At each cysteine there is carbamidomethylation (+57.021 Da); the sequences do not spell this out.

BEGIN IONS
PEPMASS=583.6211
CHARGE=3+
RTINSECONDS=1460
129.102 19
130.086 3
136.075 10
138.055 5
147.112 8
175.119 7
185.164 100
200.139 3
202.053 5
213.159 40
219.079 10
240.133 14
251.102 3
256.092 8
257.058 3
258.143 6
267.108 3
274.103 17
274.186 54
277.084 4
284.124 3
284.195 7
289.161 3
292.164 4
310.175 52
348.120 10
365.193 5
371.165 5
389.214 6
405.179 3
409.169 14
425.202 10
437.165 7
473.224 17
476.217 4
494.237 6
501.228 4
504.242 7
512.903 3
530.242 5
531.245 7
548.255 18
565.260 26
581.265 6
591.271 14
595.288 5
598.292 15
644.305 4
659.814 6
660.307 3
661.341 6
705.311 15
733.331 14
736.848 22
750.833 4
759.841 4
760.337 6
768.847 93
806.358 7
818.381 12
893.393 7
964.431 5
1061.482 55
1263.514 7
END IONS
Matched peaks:
  175.119 y1 +R
  274.186 y2 +V
  389.214 y3 +D
  504.242 y4 +D
  591.271 y5 +S
  705.311 y6 +N
  806.358 y7 +T
  893.393 y8 +S
  964.431 y9 +A
  1061.482 y10 +P
  531.245 y10^2
  595.288 y11^2 +K
  659.814 y12^2 +E
  733.331 y13^2 +M(ox)
  768.847 y14^2 +A
  512.903 y14^3
  818.381 y15^2 +V
  213.159 b2 +LV
  284.195 b3 +A
  736.848 y14-64^2
  759.841 y14-18^2
  760.337 y14-17^2
  185.164 a2
  219.079 internal-AM(ox)
  240.133 internal-EK-18
  258.143 internal-EK
  277.084 internal-M(ox)E
  348.120 internal-AM(ox)E
  405.179 internal-M(ox)EK
  476.217 internal-AM(ox)EK
Top hit: LVAM(ox)EKPASTNSDDVR - high, 99%
Mass error: +0.2 ppm | Intensity explained: 63% | Backbone bonds with an ion: 15 of 15 | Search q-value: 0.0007 | Taxon: Homo sapiens | Termini: one end was not made by the enzyme | Order not fixed by the main ion series: none

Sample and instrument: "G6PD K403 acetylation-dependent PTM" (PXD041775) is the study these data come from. The analysed material came from Homo sapiens. Recorded for this sample: strain: HEK293T; material: immunoprecipitated Flag-tagged G6PD (gel band); extract: anti-Flag immunoprecipitation, in-gel tryptic digest. Digested with trypsin. Instrument: Q Exactive; fragmentation: HCD.